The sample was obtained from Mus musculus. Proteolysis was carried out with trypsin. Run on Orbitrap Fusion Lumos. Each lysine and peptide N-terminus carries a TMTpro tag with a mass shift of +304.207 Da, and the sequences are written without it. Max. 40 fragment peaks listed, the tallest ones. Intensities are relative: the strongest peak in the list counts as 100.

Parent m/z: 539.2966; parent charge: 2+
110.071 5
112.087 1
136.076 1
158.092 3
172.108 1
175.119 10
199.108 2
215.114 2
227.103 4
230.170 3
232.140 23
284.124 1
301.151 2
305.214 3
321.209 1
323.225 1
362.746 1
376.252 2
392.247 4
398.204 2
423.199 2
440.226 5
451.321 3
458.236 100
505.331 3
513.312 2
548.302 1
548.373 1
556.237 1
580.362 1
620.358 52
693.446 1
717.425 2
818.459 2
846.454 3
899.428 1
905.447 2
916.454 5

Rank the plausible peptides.
SLDPEGR
How sure: 98%

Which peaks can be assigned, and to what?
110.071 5 ?
112.087 1 Imm-R-NH3
136.076 1 ?
158.092 3 y1-NH3
172.108 1 ?
175.119 10 y1
199.108 2 int PE-CO
215.114 2 y2-NH3
227.103 4 int PE
230.170 3 ?
232.140 23 y2
284.124 1 int PEG
301.151 2 ?
305.214 3 whole tag
321.209 1 ?
323.225 1 ?
362.746 1 ?
376.252 2 ?
392.247 4 b1
398.204 2 ?
423.199 2 ?
440.226 5 y4-H2O
451.321 3 ?
458.236 100 y4
505.331 3 b2
513.312 2 ?
548.302 1 ?
548.373 1 ?
556.237 1 y5-NH3
580.362 1 ?
620.358 52 b3
693.446 1 ?
717.425 2 ?
818.459 2 a5
846.454 3 b5
899.428 1 ?
905.447 2 ?
916.454 5 ?